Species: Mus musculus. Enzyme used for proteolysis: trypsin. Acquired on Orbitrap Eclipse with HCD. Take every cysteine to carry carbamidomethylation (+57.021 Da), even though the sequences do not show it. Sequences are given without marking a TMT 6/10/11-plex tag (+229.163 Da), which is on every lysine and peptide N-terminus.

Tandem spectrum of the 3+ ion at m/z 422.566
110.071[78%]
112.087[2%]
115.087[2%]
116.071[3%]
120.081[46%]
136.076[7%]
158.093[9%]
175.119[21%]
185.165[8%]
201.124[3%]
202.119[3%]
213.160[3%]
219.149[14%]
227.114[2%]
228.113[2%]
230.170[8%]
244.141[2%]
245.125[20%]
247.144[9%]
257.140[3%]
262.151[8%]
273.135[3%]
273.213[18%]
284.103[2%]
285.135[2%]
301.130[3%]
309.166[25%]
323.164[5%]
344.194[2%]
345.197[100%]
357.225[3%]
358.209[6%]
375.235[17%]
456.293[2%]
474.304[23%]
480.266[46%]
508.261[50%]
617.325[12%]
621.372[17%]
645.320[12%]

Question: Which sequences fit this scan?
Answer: DYHFVISR
Assignment confidence: very strong

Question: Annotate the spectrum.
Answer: y1 (175.119), y2 (262.151), y3 (375.235), y4 (474.304), y5 (621.372), b1 (345.197), b2 (508.261), b3 (645.320), b3 2+ (323.164), y1-NH3 (158.093), y2-H2O (244.141), y2-NH3 (245.125), y3-H2O (357.225), y3-NH3 (358.209), y4-H2O (456.293), a2 (480.266), a3 (617.325), int(VI-CO) (185.165), int(IS) (201.124), int(VI) (213.160), int(FV-CO) (219.149), int(FV) (247.144), int(HF-CO) (257.140), int(YH-CO) (273.135), int(HF) (285.135), int(YH) (301.130), H immonium (110.071), R-NH3 immonium (112.087), F immonium (120.081), Y immonium (136.076), tag ion (230.170)

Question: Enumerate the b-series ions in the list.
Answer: b1, b2 and b3.